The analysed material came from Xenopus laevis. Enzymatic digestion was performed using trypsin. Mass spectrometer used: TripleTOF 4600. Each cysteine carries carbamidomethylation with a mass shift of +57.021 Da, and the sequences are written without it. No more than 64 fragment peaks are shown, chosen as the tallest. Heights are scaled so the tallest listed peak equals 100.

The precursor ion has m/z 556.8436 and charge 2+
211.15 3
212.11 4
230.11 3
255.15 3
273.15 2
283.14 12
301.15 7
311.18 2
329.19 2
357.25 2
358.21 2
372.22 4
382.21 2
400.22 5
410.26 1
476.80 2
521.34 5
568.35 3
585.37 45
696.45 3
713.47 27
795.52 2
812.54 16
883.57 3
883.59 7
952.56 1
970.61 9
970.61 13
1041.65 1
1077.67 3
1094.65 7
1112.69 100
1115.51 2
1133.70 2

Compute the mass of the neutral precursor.
In daltons, 1111.673, from (m/z − 1.00728) × 2.

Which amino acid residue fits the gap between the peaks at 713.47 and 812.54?
That is a gap of 99.07, so it matches valine (V) (residue mass 99.07).

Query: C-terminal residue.
R = arginine.

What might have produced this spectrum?
AASAVKPILSR
P(correct): 0.99
Next best: n/a

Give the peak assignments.
211.15 is int(PI) | 212.11 is b3-H2O | 283.14 is b4-H2O | 301.15 is b4 | 358.21 is y3-NH3 | 372.22 is a5 | 382.21 is b5-H2O | 400.22 is b5 | 476.80 is y9-H2O++ | 568.35 is y5-NH3 | 585.37 is y5 | 696.45 is y6-NH3 | 713.47 is y6 | 795.52 is y7-NH3 | 812.54 is y7 | 883.57 is y8 | 970.61 is y9 | 1041.65 is y10 | 1112.69 is prec

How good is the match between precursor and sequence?
Calculated m/z 556.8429 implies an error of +1.2 ppm.

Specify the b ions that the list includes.
b4 and b5.

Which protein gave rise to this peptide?
NADH dehydrogenase [ubiquinone] 1 alpha subcomplex subunit 6 (ndufa6.S, Q5HZN3), residues 12 to 22.